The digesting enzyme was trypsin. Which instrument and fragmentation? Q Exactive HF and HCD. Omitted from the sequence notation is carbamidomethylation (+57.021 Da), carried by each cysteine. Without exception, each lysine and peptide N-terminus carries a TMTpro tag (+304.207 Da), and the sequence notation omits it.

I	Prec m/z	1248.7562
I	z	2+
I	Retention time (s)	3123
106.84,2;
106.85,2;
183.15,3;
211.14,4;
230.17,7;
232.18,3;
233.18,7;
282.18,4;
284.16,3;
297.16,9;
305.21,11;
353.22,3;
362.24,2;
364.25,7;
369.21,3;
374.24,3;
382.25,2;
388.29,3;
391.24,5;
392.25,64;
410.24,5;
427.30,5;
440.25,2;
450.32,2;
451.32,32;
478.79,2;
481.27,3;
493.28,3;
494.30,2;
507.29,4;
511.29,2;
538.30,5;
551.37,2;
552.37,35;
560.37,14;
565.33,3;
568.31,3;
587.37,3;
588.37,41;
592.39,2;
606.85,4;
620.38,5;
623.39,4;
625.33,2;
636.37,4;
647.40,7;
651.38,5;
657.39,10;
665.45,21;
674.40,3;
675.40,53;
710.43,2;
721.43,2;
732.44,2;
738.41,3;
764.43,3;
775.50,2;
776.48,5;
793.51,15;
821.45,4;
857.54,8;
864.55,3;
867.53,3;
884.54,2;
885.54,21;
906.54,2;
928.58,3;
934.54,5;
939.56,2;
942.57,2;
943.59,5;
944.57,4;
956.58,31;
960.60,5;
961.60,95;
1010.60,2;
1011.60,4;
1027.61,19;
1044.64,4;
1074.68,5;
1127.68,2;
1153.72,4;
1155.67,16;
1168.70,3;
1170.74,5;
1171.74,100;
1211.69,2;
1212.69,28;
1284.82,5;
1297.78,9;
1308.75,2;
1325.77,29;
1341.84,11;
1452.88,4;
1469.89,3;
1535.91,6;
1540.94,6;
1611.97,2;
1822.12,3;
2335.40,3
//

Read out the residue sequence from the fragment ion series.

For the precursor at m/z 1248.7562 in charge state 2+, the neutral mass is 2495.498 Da.

y series, read from the C-terminus, starting from water plus a proton (19.018):
y1 451.32: +432.30 = K(+304.21)
y2 552.37: +101.05 = T
y3 665.45: +113.08 = L/I
y4 793.51: +128.06 = Q
y5 864.55: +71.04 = A
y6 961.60: +97.05 = P
y7 1074.68: +113.08 = L/I
y8 1171.74: +97.06 = P
y9 1284.82: +113.08 = L/I
y10 1341.84: +57.02 = G
y11 1469.89: +128.05 = Q
y12 1540.94: +71.05 = A
y13 1611.97: +71.03 = A
y15 1822.12: +210.15 = a mass that would fit L/I + P
From the last y ion to the intact peptide (MH+): 674.39 = a gap, left open

b ladder as read from the N-terminus, with a proton (1.007) as the base:
b1 392.25: +391.24 = S with the terminal +304.21
b3 588.37: +196.12 = a mass that would fit P + V
b4 675.40: +87.03 = S
b6 885.54: +210.14 = a mass that would fit L/I + P
b7 956.58: +71.04 = A
b8 1027.61: +71.03 = A
b9 1155.67: +128.06 = Q
b10 1212.69: +57.02 = G
b11 1325.77: +113.08 = L/I
b13 1535.91: +210.14 = a mass that would fit L/I + P

Partial sequence: S[gap 196.12]S[gap 210.14]AAQGLPLPAQLTK. Any L could be I.

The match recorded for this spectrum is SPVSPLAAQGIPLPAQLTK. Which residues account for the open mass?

196.12 Da is PV, whose residues add up to 196.121.
210.14 Da is PL, whose residues add up to 210.137.
The peptide's calculated mass is 2495.497 Da.

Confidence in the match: almost certain, 99%
Explained peaks: [(183.15, "int. PL-CO"), (211.14, "int. PL"), (282.18, "int. PLA"), (284.16, "int. PVS"), (297.16, "int. PAQ"), (305.21, "whole tag"), (353.22, "int. PLAA"), (364.25, "a1"), (369.21, "int. SPLA"), (392.25, "b1"), (410.24, "int. LPAQ"), (451.32, "y1"), (494.30, "int. PVSPL"), (507.29, "int. PLPAQ"), (511.29, "int. PAQLT"), (538.30, "int. PLAAQG"), (552.37, "y2"), (560.37, "a3"), (565.33, "int. PVSPLA"), (588.37, "b3"), (620.38, "int. PLPAQL"), (647.40, "a4"), (657.39, "b4-H2O"), (665.45, "y3"), (675.40, "b4"), (775.50, "y4-H2O"), (776.48, "y4-NH3"), (793.51, "y4"), (857.54, "a6"), (864.55, "y5"), (867.53, "b6-H2O"), (885.54, "b6"), (928.58, "a7"), (943.59, "y6-H2O"), (944.57, "y6-NH3"), (956.58, "b7"), (961.60, "y6"), (1027.61, "b8"), (1074.68, "y7"), (1153.72, "y8-H2O"), (1155.67, "b9"), (1171.74, "y8"), (1212.69, "b10"), (1284.82, "y9"), (1297.78, "a11"), (1308.75, "b11-NH3"), (1325.77, "b11"), (1341.84, "y10"), (1452.88, "y11-NH3"), (1469.89, "y11"), (1535.91, "b13"), (1540.94, "y12"), (1611.97, "y13"), (1822.12, "y15")]